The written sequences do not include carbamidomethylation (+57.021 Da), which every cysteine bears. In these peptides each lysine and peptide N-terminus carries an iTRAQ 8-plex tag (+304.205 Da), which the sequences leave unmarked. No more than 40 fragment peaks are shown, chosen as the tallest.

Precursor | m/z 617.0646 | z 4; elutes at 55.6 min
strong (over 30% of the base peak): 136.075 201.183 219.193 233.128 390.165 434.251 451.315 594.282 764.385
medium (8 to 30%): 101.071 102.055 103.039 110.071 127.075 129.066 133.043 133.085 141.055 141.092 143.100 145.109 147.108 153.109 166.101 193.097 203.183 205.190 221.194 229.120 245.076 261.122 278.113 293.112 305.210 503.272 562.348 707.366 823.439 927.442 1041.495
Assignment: ECLGYNPYEVLDEQK
Confidence: very strong, 99%
Formula: C95[13C]14H169N25[15N]2O35S
Error: -4.6 ppm
Bonds covered: 8 of 14
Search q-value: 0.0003
Neutral mass: 2464.229 Da
Order not fixed by the main ion series: P7-L11, D12-Q14
Assigned peaks: 101.071 immonium Q, 102.055 immonium E, 133.043 immonium C(cam), 136.075 immonium Y, 305.210 tag ion, 390.165 int(PYE), 434.251 b1, 451.315 y1, 562.348 y2-NH3, 594.282 b2, 707.366 b3, 764.385 b4, 823.439 y4, 927.442 b5, 1041.495 b6

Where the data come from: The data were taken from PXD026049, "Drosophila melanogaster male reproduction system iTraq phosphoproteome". The sample originates from Drosophila melanogaster. Male reproductive systems (testis, accessory gland, ejaculatory duct and bulb) dissected; proteins extracted, digested, iTRAQ-labelled, phosphopeptides enriched with TiO2; LC-MS/MS on Q Exactive HF. Conditions of this sample: material: male reproductive system (testis, accessory gland, ejaculatory duct, ejaculatory bulb); extract: TiO2 phosphopeptide enrichment; mixed conditions: Wolbachia wMel-infected and uninfected males, 3 replicates each. enzyme=trypsin. Fragmentation by HCD; spectra measured on Q Exactive HF.